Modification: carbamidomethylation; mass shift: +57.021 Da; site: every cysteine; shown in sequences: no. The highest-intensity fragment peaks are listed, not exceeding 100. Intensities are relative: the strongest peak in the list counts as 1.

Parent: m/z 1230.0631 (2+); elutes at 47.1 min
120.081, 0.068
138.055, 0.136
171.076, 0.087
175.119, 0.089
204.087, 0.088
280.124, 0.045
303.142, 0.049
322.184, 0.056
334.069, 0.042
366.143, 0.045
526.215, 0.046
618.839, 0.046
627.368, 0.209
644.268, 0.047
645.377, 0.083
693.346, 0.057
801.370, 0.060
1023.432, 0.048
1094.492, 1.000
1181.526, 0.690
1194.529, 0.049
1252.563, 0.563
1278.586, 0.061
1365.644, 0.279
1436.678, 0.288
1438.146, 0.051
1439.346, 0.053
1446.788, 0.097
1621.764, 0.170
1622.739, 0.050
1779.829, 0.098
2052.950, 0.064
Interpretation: FTSAGSEGTGQALASPGSCLEEFR
Est. probability: 0.90
Formula: C103H159N29O39S
Cleavages seen: 11 of 23
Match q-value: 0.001
Peptide ends: one end was not made by the enzyme
Order not shown by the fragments: F1-A4, G5-E7, G8-T9, G10-Q11, P16-C19, L20-E22
Peak annotations: 175.119 = y1 | 322.184 = y2 | 693.346 = y5 | 1181.526 = y10 | 1252.563 = y11 | 1436.678 = y13 | 1621.764 = y15 | 1779.829 = y17 | 2052.950 = y20 | 1023.432 = b11 | 1094.492 = b12 | 1278.586 = b14 | 1365.644 = b15 | 644.268 = int PGSCLE | 120.081 = F immonium

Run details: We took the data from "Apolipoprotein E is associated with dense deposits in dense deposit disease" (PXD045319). Species of origin: Homo sapiens. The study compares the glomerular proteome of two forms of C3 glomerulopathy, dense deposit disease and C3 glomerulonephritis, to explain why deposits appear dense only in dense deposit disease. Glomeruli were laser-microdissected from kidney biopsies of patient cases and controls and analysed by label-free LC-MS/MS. Recorded for this sample: material: laser-microdissected glomeruli (FFPE kidney biopsy). The protease used was trypsin.